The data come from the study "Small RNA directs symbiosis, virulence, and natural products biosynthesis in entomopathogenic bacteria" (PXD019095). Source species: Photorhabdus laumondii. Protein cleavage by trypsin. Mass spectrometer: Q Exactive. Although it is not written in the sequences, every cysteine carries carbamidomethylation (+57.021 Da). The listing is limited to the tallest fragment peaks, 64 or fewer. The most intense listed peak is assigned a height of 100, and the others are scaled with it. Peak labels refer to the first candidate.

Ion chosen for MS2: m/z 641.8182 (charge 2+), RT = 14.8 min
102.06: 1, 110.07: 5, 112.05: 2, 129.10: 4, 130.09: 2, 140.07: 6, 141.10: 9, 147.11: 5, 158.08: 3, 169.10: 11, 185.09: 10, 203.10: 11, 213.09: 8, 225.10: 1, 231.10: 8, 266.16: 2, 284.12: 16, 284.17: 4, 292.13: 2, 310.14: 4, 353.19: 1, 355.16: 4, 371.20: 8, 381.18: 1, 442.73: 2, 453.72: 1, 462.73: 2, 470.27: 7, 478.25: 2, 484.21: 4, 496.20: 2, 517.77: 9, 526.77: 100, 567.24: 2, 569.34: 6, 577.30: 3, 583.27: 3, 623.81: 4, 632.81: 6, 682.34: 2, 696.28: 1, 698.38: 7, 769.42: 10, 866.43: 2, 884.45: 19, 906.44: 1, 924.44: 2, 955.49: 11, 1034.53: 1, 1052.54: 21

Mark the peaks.
102.06 [a1+] | 110.07 [Imm-H] | 129.10 [y1-H2O+] | 130.09 [y1-NH3+] | 141.10 [int PA-CO] | 147.11 [y1+] | 169.10 [int PA] | 203.10 [a2+] | 213.09 [b2-H2O+] | 225.10 [int SH] | 231.10 [b2+] | 266.16 [y2-H2O+] | 284.12 [int PAD] | 284.17 [y2+] | 310.14 [b3-H2O+] | 353.19 [y3-H2O+] | 355.16 [int PADA] | 371.20 [y3+] | 381.18 [b4-H2O+] | 442.73 [y8++] | 470.27 [y4+] | 484.21 [int PADAE] | 496.20 [b5-H2O+] | 517.77 [y10-H2O++] | 526.77 [y10++] | 567.24 [b6-H2O+] | 569.34 [y5+] | 577.30 [y11++] | 583.27 [int PADAEV] | 632.81 [precursor-H2O++] | 696.28 [b7-H2O+] | 698.38 [y6+] | 769.42 [y7+] | 866.43 [y8-H2O+] | 884.45 [y8+] | 955.49 [y9+] | 1034.53 [y10-H2O+] | 1052.54 [y10+]

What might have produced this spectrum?
ETPADAEVVSHK, 99%

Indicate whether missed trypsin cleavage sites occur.
The peptide contains none.

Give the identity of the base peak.
The peak at m/z 526.77 belongs to y10++, i.e. the last 10 residues (PADAEVVSHK), charge 2+.

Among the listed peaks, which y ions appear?
y1, y2, y3, y4, y5, y6, y7, y8, y9, y10 and y11.